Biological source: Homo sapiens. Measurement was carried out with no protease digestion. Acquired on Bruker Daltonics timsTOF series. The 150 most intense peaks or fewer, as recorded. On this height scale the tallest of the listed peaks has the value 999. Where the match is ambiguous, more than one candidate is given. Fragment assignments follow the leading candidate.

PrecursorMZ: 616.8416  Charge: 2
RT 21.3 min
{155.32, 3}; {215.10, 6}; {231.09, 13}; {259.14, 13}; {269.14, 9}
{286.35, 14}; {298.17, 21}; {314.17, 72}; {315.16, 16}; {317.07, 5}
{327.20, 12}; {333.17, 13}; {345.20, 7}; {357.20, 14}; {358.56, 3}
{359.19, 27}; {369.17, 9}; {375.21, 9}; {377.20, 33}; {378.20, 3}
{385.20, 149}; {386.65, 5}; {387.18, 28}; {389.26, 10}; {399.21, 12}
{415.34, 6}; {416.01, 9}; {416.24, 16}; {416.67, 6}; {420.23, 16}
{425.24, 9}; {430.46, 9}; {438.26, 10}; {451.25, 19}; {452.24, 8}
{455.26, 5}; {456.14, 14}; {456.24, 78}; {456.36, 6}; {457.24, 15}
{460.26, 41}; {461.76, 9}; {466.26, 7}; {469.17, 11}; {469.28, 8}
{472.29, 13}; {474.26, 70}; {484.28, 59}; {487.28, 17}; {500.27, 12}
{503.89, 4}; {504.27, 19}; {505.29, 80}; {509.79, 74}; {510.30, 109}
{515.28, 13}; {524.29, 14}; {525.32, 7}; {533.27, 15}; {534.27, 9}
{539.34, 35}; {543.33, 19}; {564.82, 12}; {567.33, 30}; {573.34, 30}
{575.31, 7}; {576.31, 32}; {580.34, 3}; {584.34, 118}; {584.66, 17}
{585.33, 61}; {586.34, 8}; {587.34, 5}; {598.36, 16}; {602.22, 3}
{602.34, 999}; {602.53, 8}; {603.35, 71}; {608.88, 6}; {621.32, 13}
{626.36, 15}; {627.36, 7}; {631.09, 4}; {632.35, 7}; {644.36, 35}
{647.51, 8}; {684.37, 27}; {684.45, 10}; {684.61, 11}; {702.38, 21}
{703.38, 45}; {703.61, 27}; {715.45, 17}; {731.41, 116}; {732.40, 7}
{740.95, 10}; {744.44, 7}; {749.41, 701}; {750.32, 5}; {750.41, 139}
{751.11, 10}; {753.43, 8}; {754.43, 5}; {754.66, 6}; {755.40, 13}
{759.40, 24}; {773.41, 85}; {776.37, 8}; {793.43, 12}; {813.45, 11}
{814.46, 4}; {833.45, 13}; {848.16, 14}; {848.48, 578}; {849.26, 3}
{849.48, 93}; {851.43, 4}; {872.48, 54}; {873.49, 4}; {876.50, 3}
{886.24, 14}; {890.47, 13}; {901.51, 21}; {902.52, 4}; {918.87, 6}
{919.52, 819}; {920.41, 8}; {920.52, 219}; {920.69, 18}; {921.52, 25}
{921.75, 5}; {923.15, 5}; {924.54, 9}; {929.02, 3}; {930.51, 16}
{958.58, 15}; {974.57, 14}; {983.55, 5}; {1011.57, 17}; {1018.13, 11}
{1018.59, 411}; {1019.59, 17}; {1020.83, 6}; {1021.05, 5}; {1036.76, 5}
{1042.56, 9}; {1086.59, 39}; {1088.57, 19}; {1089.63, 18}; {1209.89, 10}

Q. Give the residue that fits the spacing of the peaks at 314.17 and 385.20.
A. Delta = 71.03; match: alanine (A) (residue mass 71.04).

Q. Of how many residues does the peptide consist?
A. Length: 11 residues.

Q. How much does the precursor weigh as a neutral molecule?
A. Applying (m/z − 1.00728) × 2 yields 1231.669 Da.

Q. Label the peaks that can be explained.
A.
377.20 → y3 +TEK
505.29 → y4 +K
602.34 → y5 +P
749.41 → y6 +F
375.21 → y6^2+
848.48 → y7 +V
919.52 → y8 +A
460.26 → y8^2+
1018.59 → y9 +V
509.79 → y9^2+
215.10 → b2 +DV
314.17 → b3 +V
385.20 → b4 +A
484.28 → b5 +V
1086.59 → b10
359.19 → y3-H2O
487.28 → y4-H2O
584.34 → y5-H2O
585.33 → y5-NH3
731.41 → y6-H2O
732.40 → y6-NH3
901.51 → y8-H2O
451.25 → y8-H2O^2+
466.26 → b5-H2O
420.23 → b8-NH3^2+
327.20 → internal-PKT
456.24 → internal-PKTE
472.29 → internal-VFPK
378.20 → y3 isotope
457.24 → internal-PKTE isotope
586.34 → y5-NH3 isotope
587.34 → y5-NH3 2nd isotope
603.35 → y5 isotope
750.41 → y6 isotope
849.48 → y7 isotope
902.52 → y8-H2O isotope
920.52 → y8 isotope
921.52 → y8 2nd isotope
1019.59 → y9 isotope

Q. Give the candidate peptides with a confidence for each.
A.
#1 DVVAVFPKTEK	99%

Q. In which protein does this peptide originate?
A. Ribonuclease P protein subunit p30 (RPP30, P78346), residues 101 to 111.

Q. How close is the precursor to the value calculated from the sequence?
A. With a calculated m/z of 616.8479, the error comes to -10.2 ppm.

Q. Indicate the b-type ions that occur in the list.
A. b2, b3, b4, b5 and b10.

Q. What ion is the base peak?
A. Assignment for m/z 602.34: y5, i.e. the last 5 residues (PKTEK), charge 1+.